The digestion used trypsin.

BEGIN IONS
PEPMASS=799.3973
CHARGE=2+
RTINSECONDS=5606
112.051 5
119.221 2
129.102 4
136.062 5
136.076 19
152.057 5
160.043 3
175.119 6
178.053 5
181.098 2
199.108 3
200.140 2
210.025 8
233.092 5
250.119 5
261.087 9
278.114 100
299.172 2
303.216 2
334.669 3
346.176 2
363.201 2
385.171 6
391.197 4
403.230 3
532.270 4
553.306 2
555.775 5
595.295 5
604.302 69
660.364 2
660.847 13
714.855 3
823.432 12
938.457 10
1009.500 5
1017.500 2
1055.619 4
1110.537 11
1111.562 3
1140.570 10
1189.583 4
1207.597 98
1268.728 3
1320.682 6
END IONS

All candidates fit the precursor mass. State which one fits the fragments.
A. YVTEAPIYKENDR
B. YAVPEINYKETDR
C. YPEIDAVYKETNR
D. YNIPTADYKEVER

YNIPTADYKEVER (D).

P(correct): 99%
Peak assignments:
* 136.08 = immonium Y
* 175.12 = y1
* 181.10 = internal PT-H2O
* 199.11 = internal PT
* 250.12 = a2
* 261.09 = b2-NH3
* 278.11 = b2
* 363.20 = a3
* 385.17 = internal PTAD
* 391.20 = b3
* 403.23 = y3
* 532.27 = y4
* 555.78 = y9++
* 595.30 = y10-H2O++
* 604.30 = y10++
* 660.36 = y5
* 660.85 = y11++
* 823.43 = y6
* 938.46 = y7
* 1009.50 = y8
* 1110.54 = y9
* 1189.58 = y10-H2O
* 1207.60 = y10
* 1320.68 = y11